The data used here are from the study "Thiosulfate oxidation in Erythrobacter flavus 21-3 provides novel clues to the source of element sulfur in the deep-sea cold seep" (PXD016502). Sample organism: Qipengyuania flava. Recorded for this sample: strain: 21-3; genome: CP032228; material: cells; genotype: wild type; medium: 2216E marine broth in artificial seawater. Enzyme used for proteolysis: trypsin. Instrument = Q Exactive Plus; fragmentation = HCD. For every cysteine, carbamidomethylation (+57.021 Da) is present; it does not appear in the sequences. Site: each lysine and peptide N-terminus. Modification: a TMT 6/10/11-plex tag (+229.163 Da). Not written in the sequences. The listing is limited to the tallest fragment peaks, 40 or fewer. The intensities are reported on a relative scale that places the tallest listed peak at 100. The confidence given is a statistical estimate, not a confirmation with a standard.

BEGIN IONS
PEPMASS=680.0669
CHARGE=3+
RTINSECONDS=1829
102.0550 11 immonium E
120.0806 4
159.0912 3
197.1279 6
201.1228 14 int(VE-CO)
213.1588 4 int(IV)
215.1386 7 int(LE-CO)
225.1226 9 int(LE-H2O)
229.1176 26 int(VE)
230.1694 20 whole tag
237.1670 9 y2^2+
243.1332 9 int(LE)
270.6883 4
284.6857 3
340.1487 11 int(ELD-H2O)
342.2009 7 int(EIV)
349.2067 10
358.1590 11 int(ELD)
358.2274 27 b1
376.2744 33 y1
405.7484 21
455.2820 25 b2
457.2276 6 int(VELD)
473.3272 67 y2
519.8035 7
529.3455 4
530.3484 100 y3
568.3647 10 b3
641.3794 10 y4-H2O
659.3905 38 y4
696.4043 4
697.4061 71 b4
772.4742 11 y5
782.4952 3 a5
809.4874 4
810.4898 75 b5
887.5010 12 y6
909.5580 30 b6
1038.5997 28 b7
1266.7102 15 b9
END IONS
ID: QPLEIVELDLEGPK (secure)
Error: +1.2 ppm; Bond coverage: 13 of 13; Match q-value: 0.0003; Species: Qipengyuania flava; Residues the ladder does not order: none